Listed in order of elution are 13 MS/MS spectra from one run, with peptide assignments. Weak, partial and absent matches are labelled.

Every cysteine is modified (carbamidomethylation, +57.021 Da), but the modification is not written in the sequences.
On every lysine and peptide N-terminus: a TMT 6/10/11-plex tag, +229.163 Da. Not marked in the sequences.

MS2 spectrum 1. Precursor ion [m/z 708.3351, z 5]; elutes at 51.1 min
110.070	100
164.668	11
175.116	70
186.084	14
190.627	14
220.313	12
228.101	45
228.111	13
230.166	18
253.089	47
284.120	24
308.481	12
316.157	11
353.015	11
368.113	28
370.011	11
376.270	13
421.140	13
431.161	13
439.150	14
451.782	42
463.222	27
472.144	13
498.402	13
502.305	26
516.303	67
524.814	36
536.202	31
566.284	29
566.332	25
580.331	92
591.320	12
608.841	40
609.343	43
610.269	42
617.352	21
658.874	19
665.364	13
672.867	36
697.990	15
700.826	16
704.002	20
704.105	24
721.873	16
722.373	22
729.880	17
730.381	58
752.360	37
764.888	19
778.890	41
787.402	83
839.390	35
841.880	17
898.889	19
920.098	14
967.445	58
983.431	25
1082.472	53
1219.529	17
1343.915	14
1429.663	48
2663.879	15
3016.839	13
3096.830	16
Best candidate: KVSEEQGQDNPADHDPIHDQSWYLDR
Posterior probability: 0.99
Other contenders: nothing close
PTMs: only the fixed ones; Formula: C147[13C]8H231N41[15N]2O52; Calculated monoisotopic mass: 3536.6962 Da; Neutral mass: 3536.639 Da
Fragment matches:
175.116 → y1
566.284 → y4
752.360 → y5
839.390 → y6
967.445 → y7
1082.472 → y8
1219.529 → y9
610.269 → y9(2+)
1429.663 → y11
898.889 → y14(2+)
451.782 → b4(2+)
516.303 → b5(2+)
580.331 → b6(2+)
608.841 → b7(2+)
672.867 → b8(2+)
730.381 → b9(2+)
787.402 → b10(2+)
721.873 → b9-NH3(2+)
778.890 → b10-NH3(2+)
186.084 → int(QG)
253.089 → int(DH)
284.120 → int(PAD)
368.113 → int(DHD)
439.150 → int(ADHD)
463.222 → int(HDPI)
536.202 → int(PADHD)
110.070 → immonium H
230.166 → tag ion
609.343 → b7(2+) isotope
722.373 → b9-NH3(2+) isotope

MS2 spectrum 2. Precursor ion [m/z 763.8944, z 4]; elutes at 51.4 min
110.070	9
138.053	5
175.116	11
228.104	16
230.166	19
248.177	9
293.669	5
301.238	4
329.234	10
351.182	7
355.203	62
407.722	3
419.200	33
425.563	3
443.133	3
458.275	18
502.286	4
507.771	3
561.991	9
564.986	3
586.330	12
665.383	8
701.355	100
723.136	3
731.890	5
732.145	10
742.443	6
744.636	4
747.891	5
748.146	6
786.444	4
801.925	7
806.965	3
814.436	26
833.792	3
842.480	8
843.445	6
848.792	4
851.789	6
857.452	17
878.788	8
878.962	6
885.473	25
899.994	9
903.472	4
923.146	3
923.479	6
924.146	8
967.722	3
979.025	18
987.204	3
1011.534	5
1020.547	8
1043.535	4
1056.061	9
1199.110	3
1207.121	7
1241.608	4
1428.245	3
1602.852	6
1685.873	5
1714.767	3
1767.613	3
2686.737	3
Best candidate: VEQDLAM[+15.9949]GTDAEGEKIKDPM[+15.9949]R
Posterior probability: 0.90
Other contenders: nothing close
PTMs: oxidation on M7 and oxidation on M20; Formula: C120[13C]12H221N30[15N]3O44S2; Calculated monoisotopic mass: 3051.5825 Da; Neutral mass: 3051.548 Da
Fragment matches:
175.116 → y1
419.200 → y3
329.234 → b1
458.275 → b2
586.330 → b3
701.355 → b4
814.436 → b5
885.473 → b6
878.788 → b18(3+)
355.203 → y3-CH4SO
923.479 → y12-NH3(2+)
1241.608 → b10-CH4SO
301.238 → a1
786.444 → a5
747.891 → p-CH4SO(4+)
230.166 → tag ion
748.146 → p-CH4SO(4+) isotope

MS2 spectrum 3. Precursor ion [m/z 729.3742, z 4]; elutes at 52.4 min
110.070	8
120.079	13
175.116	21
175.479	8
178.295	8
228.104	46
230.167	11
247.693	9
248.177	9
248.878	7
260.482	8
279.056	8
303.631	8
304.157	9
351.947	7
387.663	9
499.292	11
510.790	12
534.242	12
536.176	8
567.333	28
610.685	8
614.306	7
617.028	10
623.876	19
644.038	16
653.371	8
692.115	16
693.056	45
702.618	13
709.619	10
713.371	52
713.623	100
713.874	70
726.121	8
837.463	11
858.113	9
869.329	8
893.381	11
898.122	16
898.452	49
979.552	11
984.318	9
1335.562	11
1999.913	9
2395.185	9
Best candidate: AKTCTIILRGGAEQFM[+15.9949]EETER
Posterior probability: 0.90
Other contenders: nothing close
PTMs: oxidation on M16; Formula: C118[13C]8H210N32[15N]2O40S2; Calculated monoisotopic mass: 2913.5094 Da; Neutral mass: 2913.468 Da
Fragment matches:
175.116 → y1
304.157 → y2
534.242 → y4
510.790 → b5(2+)
567.333 → b6(2+)
623.876 → b7(2+)
610.685 → b13(3+)
979.552 → b14(2+)
653.371 → b14(3+)
893.381 → y7-CH4SO
1335.562 → y12-CH4SO
713.371 → p-CH4SO(4+)
120.079 → immonium F
230.167 → tag ion
713.623 → p-CH4SO(4+) isotope
713.874 → p-CH4SO(4+) 2nd isotope

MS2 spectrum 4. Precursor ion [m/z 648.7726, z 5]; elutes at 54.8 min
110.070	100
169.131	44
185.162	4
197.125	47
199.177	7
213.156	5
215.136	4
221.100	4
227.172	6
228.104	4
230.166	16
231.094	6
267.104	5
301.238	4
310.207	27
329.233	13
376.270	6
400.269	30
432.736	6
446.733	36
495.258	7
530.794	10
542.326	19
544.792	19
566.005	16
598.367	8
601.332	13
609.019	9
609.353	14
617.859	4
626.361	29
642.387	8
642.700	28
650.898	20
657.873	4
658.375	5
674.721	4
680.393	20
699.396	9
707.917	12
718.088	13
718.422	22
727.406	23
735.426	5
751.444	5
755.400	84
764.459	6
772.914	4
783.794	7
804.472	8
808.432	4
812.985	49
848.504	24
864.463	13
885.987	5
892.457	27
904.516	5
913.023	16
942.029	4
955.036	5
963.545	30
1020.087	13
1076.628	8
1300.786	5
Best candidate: VAPEEHPVLLTEAPLNPKANREK
Posterior probability: 0.99
Other contenders: nothing close
PTMs: only the fixed ones; Formula: C137[13C]12H246N35[15N]3O41; Calculated monoisotopic mass: 3238.8646 Da; Neutral mass: 3238.827 Da
Fragment matches:
376.270 → y1
1300.786 → y7
650.898 → y7(2+)
707.917 → y8(2+)
764.459 → y9(2+)
812.985 → y10(2+)
542.326 → y10(3+)
848.504 → y11(2+)
566.005 → y11(3+)
913.023 → y12(2+)
609.019 → y12(3+)
963.545 → y13(2+)
642.700 → y13(3+)
1020.087 → y14(2+)
680.393 → y14(3+)
1076.628 → y15(2+)
718.088 → y15(3+)
329.233 → b1
400.269 → b2
626.361 → b4
755.400 → b5
892.457 → b6
446.733 → b6(2+)
495.258 → b7(2+)
544.792 → b8(2+)
601.332 → b9(2+)
657.873 → b10(2+)
772.914 → b12(2+)
808.432 → b13(2+)
642.387 → y7-NH3(2+)
804.472 → y10-NH3(2+)
904.516 → y12-NH3(2+)
955.036 → y13-NH3(2+)
699.396 → b11-H2O(2+)
301.238 → a1
598.367 → a4
727.406 → a5
864.463 → a6
169.131 → int(PV-CO)
185.162 → int(VL-CO)
197.125 → int(PV)
199.177 → int(LL-CO)
213.156 → int(VL)
215.136 → int(LT)
227.172 → int(LL)
231.094 → int(TE)
267.104 → int(EH)
310.207 → int(PVL)
110.070 → immonium H
230.166 → tag ion
609.353 → y12(3+) isotope
658.375 → b10(2+) isotope
718.422 → y15(3+) isotope

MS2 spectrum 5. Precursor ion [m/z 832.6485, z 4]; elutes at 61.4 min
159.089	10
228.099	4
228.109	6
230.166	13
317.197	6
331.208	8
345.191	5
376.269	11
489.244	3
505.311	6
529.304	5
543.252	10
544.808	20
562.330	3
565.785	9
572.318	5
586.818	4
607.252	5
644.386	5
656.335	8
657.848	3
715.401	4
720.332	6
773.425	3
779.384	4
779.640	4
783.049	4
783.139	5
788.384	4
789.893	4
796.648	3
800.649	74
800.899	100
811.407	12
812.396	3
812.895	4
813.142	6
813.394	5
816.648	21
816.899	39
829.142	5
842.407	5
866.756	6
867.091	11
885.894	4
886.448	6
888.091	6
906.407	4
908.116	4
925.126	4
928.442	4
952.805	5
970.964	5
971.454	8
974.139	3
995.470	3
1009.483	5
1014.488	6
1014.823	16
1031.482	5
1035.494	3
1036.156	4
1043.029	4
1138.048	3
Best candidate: DM[+15.9949]DLWEQQEEERITTM[+15.9949]QLEREK
Posterior probability: 0.90
Other contenders: nothing close
PTMs: oxidation on M2 and oxidation on M16; Formula: C134[13C]8H229N35[15N]2O50S2; Calculated monoisotopic mass: 3326.6165 Da; Neutral mass: 3326.565 Da
Fragment matches:
376.269 → y1
505.311 → y2
331.208 → y3(2+)
345.191 → b1
607.252 → b3
720.332 → b4
906.407 → b5
644.386 → y3-NH3
773.425 → y4-NH3
543.252 → b3-CH4SO
656.335 → b4-CH4SO
842.407 → b5-CH4SO
971.454 → b6-CH4SO
317.197 → a1
816.648 → p-CH4SO(4+)
159.089 → immonium W
230.166 → tag ion
816.899 → p-CH4SO(4+) isotope

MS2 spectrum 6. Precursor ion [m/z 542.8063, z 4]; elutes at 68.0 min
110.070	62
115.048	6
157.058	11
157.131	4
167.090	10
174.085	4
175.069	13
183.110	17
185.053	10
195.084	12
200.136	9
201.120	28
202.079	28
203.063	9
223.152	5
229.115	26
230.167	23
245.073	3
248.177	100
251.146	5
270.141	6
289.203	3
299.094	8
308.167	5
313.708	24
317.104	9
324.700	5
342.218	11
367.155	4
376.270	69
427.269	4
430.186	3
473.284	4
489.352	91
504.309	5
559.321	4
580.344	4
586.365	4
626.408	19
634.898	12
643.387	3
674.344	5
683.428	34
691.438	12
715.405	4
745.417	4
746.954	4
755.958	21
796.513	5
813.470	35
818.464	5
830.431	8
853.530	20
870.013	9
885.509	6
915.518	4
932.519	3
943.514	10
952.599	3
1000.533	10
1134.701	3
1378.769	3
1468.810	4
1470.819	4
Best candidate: IDSNLDELSVGLGHLK
Posterior probability: 0.90
Other contenders: nothing close
PTMs: only the fixed ones; Formula: C90[13C]8H164N22[15N]2O30; Calculated monoisotopic mass: 2167.2254 Da; Neutral mass: 2167.196 Da
Fragment matches:
376.270 → y1
489.352 → y2
626.408 → y3
313.708 → y3(2+)
683.428 → y4
342.218 → y4(2+)
796.513 → y5
853.530 → y6
427.269 → y6(2+)
952.599 → y7
1134.701 → y9-H2O
1378.769 → y11-H2O
299.094 → int(DSN-H2O)
308.167 → int(LGH)
317.104 → int(DSN)
430.186 → int(DSNL)
110.070 → immonium H
230.167 → tag ion

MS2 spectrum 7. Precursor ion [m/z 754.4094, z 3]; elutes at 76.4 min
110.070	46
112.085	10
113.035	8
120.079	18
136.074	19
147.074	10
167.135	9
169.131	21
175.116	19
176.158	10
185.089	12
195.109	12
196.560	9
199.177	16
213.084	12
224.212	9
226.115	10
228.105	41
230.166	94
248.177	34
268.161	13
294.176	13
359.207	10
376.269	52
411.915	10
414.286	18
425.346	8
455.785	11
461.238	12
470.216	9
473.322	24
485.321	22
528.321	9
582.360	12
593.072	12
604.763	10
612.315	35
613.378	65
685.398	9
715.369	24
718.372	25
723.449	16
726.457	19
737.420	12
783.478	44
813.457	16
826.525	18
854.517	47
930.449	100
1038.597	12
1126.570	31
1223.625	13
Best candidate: LAAQLGAPSPPVPDSAVASAGR
Posterior probability: 0.99
Other contenders: nothing close
PTMs: only the fixed ones; Formula: C96[13C]4H166N27[15N]O31; Calculated monoisotopic mass: 2260.2378 Da; Neutral mass: 2260.206 Da
Fragment matches:
175.116 → y1
461.238 → y5
718.372 → y8
930.449 → y10
1126.570 → y12
1223.625 → y13
612.315 → y13(2+)
414.286 → b2
485.321 → b3
613.378 → b4
726.457 → b5
783.478 → b6
854.517 → b7
1038.597 → b9
826.525 → a7
185.089 → int(PS)
195.109 → int(PP)
213.084 → int(PD)
226.115 → int(GAP)
294.176 → int(PPV)
470.216 → int(PDSAV)
112.085 → immonium R-NH3
230.166 → tag ion

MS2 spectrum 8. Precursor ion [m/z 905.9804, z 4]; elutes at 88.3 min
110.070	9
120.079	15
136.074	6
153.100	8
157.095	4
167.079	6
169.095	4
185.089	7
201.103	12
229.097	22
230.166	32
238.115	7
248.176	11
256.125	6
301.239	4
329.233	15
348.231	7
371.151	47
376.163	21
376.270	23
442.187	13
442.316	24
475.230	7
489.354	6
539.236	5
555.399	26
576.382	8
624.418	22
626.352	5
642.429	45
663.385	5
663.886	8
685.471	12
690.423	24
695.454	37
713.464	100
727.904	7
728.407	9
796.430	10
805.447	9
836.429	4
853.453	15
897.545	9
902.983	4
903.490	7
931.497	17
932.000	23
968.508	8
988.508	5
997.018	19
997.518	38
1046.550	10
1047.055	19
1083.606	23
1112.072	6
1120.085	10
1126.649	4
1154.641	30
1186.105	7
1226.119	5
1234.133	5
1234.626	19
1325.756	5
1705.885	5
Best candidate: VIISAPSADAPMFVMGVNHEKYDNSLK
Posterior probability: 0.99
Other contenders: nothing close
PTMs: only the fixed ones; Formula: C154[13C]12H265N36[15N]3O46S2; Calculated monoisotopic mass: 3619.9351 Da; Neutral mass: 3619.892 Da
Fragment matches:
376.270 → y1
489.354 → y2
576.382 → y3
690.423 → y4
805.447 → y5
968.508 → y6
1325.756 → y7
663.385 → y7(2+)
727.904 → y8(2+)
796.430 → y9(2+)
1705.885 → y10
853.453 → y10(2+)
902.983 → y11(2+)
931.497 → y12(2+)
997.018 → y13(2+)
1046.550 → y14(2+)
1120.085 → y15(2+)
1234.133 → y17(2+)
329.233 → b1
442.316 → b2
555.399 → b3
642.429 → b4
713.464 → b5
897.545 → b7
1083.606 → b9
1154.641 → b10
988.508 → y13-NH3(2+)
624.418 → b4-H2O
695.454 → b5-H2O
301.239 → a1
685.471 → a5
1126.649 → a10
157.095 → int(GV)
167.079 → int(PS-H2O)
169.095 → int(AP)
185.089 → int(PS)
201.103 → int(PM-CO)
229.097 → int(PM)
238.115 → int(SAP-H2O)
256.125 → int(SAP)
371.151 → int(PSAD)
376.163 → int(PMF)
442.187 → int(PSADA)
475.230 → int(PMFV)
539.236 → int(PSADAP)
110.070 → immonium H
120.079 → immonium F
136.074 → immonium Y
230.166 → tag ion
728.407 → y8(2+) isotope
903.490 → y11(2+) isotope
932.000 → y12(2+) isotope
997.518 → y13(2+) isotope
1047.055 → y14(2+) isotope

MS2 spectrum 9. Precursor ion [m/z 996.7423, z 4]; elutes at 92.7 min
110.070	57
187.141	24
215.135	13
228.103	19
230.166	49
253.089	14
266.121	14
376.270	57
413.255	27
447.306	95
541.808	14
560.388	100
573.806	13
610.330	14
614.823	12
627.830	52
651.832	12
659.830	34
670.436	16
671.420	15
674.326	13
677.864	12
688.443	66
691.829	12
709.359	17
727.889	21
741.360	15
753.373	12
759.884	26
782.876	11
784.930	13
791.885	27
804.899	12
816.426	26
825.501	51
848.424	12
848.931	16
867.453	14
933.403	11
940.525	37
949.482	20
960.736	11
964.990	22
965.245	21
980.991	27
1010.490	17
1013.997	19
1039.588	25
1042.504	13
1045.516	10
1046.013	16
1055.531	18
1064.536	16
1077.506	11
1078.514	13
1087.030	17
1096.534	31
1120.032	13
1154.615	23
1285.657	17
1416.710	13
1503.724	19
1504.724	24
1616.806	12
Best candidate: M[+15.9949]M[+15.9949]VDKDGDVTITNDGATILSMMDVDHQIAK
Posterior probability: 0.99
Other contenders: nothing close
PTMs: oxidation on M1 and oxidation on M2; Formula: C159[13C]12H286N39[15N]3O57S4; Calculated monoisotopic mass: 3982.9968 Da; Neutral mass: 3982.940 Da
Fragment matches:
376.270 → y1
447.306 → y2
560.388 → y3
688.443 → y4
825.501 → y5
413.255 → y5(2+)
940.525 → y6
1039.588 → y7
1154.615 → y8
1285.657 → y9
1503.724 → y11
1616.806 → y12
691.829 → b8(2+)
741.360 → b9(2+)
791.885 → b10(2+)
848.424 → b11(2+)
1077.506 → b16(2+)
670.436 → y4-H2O
671.420 → y4-NH3
674.326 → b4-CH4SO
782.876 → b10-H2O(2+)
187.141 → int(TI-CO)
215.135 → int(TI)
253.089 → int(DH)
266.121 → int(HQ)
110.070 → immonium H
230.166 → tag ion
848.931 → b11(2+) isotope
1504.724 → y11 isotope

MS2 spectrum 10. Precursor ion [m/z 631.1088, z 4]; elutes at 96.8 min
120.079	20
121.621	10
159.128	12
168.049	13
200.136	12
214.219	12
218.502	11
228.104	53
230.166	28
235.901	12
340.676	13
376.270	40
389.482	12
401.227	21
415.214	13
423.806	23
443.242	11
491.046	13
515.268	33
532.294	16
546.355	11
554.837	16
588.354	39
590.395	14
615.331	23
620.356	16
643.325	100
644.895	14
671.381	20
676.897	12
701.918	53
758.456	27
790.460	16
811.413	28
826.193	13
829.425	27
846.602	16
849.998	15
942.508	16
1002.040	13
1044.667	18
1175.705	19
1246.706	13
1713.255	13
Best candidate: GGGNQVSLLNIMM[+15.9949]DLKK
Posterior probability: 0.90
Other contenders: GGGNQVSLLNIM[+15.9949]MDLKK, 0.10
Localization is not certain.
PTMs: oxidation on M13; Formula: C101[13C]12H196N25[15N]3O31S2; Calculated monoisotopic mass: 2520.4376 Da; Neutral mass: 2520.406 Da
Fragment matches (top candidate):
376.270 → y1
846.602 → y3
423.806 → y3(2+)
554.837 → y5(2+)
620.356 → y6(2+)
676.897 → y7(2+)
790.460 → y9(2+)
401.227 → b3
515.268 → b4
643.325 → b5
829.425 → b7
942.508 → b8
1044.667 → y5-CH4SO
1175.705 → y6-CH4SO
588.354 → y6-CH4SO(2+)
644.895 → y7-CH4SO(2+)
758.456 → y9-CH4SO(2+)
811.413 → b7-H2O
615.331 → a5
230.166 → tag ion

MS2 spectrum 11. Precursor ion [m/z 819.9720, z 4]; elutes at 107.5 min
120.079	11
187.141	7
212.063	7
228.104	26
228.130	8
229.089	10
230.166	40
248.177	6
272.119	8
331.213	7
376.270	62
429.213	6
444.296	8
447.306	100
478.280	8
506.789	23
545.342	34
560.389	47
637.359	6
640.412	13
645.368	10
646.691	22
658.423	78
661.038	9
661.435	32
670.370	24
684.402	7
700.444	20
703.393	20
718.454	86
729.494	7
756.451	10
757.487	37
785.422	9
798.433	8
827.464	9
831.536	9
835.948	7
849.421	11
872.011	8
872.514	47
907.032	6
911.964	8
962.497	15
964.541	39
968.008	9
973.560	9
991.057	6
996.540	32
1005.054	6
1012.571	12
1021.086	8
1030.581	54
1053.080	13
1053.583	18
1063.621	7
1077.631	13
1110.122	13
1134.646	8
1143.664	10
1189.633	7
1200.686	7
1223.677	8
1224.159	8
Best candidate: TLTIVDTGIGM[+15.9949]TKADLINNLGTIAK
Posterior probability: 0.50
Other contenders: TLTLVDTGIGM[+15.9949]TKADLINNLGTIAK, 0.50
I/L variants: identical fragment masses.
Neutral mass: 3275.859 Da
Fragment matches (top candidate):
376.270 → y1
447.306 → y2
560.389 → y3
661.435 → y4
718.454 → y5
831.536 → y6
331.213 → b1
444.296 → b2
545.342 → b3
658.423 → b4
757.487 → b5
872.514 → b6
973.560 → b7
1030.581 → b8
1143.664 → b9
1200.686 → b10
996.540 → b15(2+)
1053.080 → b16(2+)
700.444 → y5-H2O
640.412 → b4-H2O
1012.571 → b8-H2O
729.494 → a5
228.130 → int(IN)
229.089 → int(NN)
645.368 → int(TKAD)
230.166 → tag ion
1053.583 → b16(2+) isotope

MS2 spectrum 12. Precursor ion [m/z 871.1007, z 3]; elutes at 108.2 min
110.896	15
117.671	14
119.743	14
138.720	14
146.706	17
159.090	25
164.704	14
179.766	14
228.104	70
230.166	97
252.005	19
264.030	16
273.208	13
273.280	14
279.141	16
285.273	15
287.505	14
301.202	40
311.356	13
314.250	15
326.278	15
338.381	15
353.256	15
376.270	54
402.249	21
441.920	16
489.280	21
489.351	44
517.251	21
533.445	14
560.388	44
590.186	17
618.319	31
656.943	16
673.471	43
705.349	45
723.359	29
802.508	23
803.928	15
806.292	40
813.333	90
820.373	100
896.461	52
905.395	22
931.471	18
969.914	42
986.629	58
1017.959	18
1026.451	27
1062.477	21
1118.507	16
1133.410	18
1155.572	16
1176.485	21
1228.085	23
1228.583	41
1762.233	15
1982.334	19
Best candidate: ATSESDGRCWMDALELALK
Posterior probability: 0.99
Other contenders: nothing close
PTMs: only the fixed ones; Formula: C106[13C]8H185N27[15N]2O36S2; Calculated monoisotopic mass: 2610.3188 Da; Neutral mass: 2610.280 Da
Fragment matches:
376.270 → y1
489.351 → y2
560.388 → y3
673.471 → y4
802.508 → y5
986.629 → y7
896.461 → y13(2+)
301.202 → b1
402.249 → b2
489.280 → b3
618.319 → b4
705.349 → b5
820.373 → b6
517.251 → b8(2+)
813.333 → b12(2+)
905.395 → b14(2+)
969.914 → b15(2+)
1026.451 → b16(2+)
1118.507 → b18(2+)
273.208 → a1
159.090 → immonium W
230.166 → tag ion

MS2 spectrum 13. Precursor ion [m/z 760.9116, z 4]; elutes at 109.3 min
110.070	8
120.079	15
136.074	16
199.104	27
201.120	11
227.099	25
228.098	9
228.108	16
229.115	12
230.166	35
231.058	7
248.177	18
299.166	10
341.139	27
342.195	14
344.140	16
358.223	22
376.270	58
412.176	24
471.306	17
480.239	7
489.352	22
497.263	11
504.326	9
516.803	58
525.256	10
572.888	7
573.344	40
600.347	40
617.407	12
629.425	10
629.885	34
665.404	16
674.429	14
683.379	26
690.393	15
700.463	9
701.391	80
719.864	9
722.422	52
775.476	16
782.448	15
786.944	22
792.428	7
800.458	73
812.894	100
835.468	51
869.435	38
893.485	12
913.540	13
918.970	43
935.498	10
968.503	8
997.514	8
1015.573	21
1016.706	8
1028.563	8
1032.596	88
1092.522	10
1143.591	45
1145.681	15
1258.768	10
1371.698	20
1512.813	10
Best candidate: QLETVLDDLDPENALLPAGFRQK
Posterior probability: 0.99
Other contenders: nothing close
PTMs: only the fixed ones; Formula: C130[13C]8H224N32[15N]2O42; Calculated monoisotopic mass: 3039.6646 Da; Neutral mass: 3039.617 Da
Fragment matches:
376.270 → y1
504.326 → y2
1032.596 → y7
516.803 → y7(2+)
1145.681 → y8
573.344 → y8(2+)
1258.768 → y9
629.885 → y9(2+)
665.404 → y10(2+)
722.422 → y11(2+)
786.944 → y12(2+)
835.468 → y13(2+)
358.223 → b1
471.306 → b2
600.347 → b3
701.391 → b4
800.458 → b5
913.540 → b6
1028.563 → b7
1143.591 → b8
1371.698 → b10
1015.573 → y7-NH3
683.379 → b4-H2O
782.448 → b5-H2O
199.104 → int(PE-CO)
201.120 → int(TV)
227.099 → int(PE)
229.115 → int(LD)
231.058 → int(DD)
299.166 → int(NAL)
341.139 → int(PEN)
344.140 → int(LDD)
412.176 → int(PENA)
525.256 → int(PENAL)
120.079 → immonium F
230.166 → tag ion

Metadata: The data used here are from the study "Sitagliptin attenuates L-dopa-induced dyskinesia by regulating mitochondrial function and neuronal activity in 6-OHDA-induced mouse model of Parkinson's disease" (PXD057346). In terms of species, the sample is from Mus musculus. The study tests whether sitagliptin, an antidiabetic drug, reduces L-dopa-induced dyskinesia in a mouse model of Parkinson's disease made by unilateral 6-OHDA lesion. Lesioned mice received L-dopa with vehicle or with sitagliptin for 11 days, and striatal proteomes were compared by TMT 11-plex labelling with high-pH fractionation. Sample conditions: run type: fraction series; material: striatum; mixed conditions: vehicle + L-dopa and sitagliptin + L-dopa; fraction: fraction 05. Protease: trypsin. Which instrument and fragmentation? Orbitrap Exploris 240 and HCD.